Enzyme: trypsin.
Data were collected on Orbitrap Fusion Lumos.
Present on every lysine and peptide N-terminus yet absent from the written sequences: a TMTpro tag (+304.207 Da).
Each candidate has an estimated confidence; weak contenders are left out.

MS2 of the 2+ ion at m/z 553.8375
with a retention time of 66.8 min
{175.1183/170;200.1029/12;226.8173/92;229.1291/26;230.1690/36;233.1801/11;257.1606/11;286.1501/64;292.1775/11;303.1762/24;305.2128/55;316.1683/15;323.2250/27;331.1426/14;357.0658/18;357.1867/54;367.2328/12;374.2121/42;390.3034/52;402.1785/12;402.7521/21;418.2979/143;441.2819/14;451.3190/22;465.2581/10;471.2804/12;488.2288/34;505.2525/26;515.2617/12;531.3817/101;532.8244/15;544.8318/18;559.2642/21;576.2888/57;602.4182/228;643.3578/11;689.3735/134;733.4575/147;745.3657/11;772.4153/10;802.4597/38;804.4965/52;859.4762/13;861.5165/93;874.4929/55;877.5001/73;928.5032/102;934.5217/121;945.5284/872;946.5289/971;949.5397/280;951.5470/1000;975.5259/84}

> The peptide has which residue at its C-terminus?
Residue: arginine (R).

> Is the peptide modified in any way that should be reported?
No, none to report.

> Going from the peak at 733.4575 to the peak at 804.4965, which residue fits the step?
A gap of 71.0390 fits alanine (A), residue mass 71.0371.

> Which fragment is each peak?
175.1183 is y1; 200.1029 is int(AGA); 229.1291 is y2-NH3; 286.1501 is y3-NH3; 303.1762 is y3; 305.2128 is cleaved tag; 316.1683 is int(LAM); 331.1426 is int(AMAG); 357.1867 is y4-NH3; 374.2121 is y4; 390.3034 is a1; 418.2979 is b1; 488.2288 is y5-NH3; 505.2525 is y5; 531.3817 is b2; 544.8318 is parent-H2O²⁺; 559.2642 is y6-NH3; 576.2888 is y6; 602.4182 is b3; 689.3735 is y7; 733.4575 is b4; 804.4965 is b5; 861.5165 is b6

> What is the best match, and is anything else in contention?
LLAMAGAR
ID confidence: near certain

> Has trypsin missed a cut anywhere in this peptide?
It has none.